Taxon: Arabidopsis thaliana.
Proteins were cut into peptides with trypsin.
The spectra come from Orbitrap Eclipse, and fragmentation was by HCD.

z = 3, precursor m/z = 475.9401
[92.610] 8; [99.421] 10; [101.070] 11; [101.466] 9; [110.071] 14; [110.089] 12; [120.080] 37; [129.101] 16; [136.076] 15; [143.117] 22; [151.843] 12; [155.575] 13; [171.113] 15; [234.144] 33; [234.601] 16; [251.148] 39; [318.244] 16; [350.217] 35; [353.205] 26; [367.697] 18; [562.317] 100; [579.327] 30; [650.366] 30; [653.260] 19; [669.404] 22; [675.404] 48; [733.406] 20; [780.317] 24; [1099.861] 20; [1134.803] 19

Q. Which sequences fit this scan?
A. IHVTQATLGTGLSK
Chance of being right: 99%
Alternatives: none

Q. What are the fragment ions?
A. y2 (234.144); y6 (562.317); y7 (675.404); b2 (251.148); b3 (350.217); b5 (579.327); b6 (650.366); y1-H2O (129.101); b7-H2O (733.406); b7-NH3²⁺ (367.697); int(LG-CO) (143.117); int(LG) (171.113); immonium Q (101.070); immonium H (110.071)

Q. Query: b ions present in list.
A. b2, b3, b5 and b6.

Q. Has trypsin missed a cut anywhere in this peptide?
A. The peptide contains none.